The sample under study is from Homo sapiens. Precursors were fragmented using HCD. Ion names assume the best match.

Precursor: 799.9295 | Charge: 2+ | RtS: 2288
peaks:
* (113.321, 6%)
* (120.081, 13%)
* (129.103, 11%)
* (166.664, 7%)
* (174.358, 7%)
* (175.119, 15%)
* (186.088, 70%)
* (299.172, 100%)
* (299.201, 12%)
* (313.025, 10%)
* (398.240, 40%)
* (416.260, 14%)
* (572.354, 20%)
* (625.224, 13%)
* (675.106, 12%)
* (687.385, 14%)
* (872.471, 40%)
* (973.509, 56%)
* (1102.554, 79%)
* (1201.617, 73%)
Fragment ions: y1 175.119 | y3 416.260 | y5 572.354 | y6 687.385 | y8 872.471 | y9 973.509 | y10 1102.554 | y11 1201.617 | b2 186.088 | b3 299.172 | b4 398.240
Top hit: ANLVVETGQDGVQIR (confidence 99%)
Precursor error: +1.3 ppm | Protein: G patch domain-containing protein 4 (GPATCH4, Q5T3I0) | Position in protein: 74-88 | Species: Homo sapiens | Order not fixed by the main ion series: A1-N2, G8-Q9, G11-V12, Q13-I14